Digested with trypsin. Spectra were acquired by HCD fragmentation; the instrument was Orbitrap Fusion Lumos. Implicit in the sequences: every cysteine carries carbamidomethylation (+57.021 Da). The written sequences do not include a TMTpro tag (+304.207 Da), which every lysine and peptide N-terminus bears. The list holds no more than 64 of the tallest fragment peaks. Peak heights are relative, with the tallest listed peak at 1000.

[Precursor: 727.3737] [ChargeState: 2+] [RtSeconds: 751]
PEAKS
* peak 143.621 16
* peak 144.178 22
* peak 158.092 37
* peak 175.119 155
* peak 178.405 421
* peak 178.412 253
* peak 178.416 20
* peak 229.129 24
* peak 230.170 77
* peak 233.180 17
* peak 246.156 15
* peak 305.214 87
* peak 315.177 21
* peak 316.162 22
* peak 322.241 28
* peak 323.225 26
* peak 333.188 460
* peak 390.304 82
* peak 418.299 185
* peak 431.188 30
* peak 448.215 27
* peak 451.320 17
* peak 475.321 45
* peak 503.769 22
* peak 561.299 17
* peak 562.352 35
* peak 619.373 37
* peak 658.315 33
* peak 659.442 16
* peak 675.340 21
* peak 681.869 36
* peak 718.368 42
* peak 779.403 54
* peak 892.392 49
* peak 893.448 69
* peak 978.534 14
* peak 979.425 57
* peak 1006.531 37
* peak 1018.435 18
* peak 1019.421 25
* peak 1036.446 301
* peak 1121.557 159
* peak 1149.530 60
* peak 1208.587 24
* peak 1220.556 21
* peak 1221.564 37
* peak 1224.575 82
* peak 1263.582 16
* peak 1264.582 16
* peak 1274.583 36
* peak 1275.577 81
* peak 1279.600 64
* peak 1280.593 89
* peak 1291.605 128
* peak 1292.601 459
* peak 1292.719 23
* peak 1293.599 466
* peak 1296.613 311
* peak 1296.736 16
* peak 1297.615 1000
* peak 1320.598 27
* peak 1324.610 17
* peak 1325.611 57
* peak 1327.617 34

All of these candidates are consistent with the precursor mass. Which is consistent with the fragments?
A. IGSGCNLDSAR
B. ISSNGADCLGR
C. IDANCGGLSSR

(A)

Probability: 0.99
Fragment annotation:
175.119 y1
246.156 y2
333.188 y3
448.215 y4
561.299 y5
675.340 y6
892.392 y8
979.425 y9
1036.446 y10
418.299 b1
475.321 b2
562.352 b3
619.373 b4
779.403 b5
893.448 b6
1006.531 b7
1121.557 b8
1208.587 b9
158.092 y1-NH3
229.129 y2-NH3
315.177 y3-H2O
316.162 y3-NH3
431.188 y4-NH3
658.315 y6-NH3
1018.435 y10-H2O
1019.421 y10-NH3
390.304 a1
978.534 a7
718.368 prec-H2O++
305.214 cleaved tag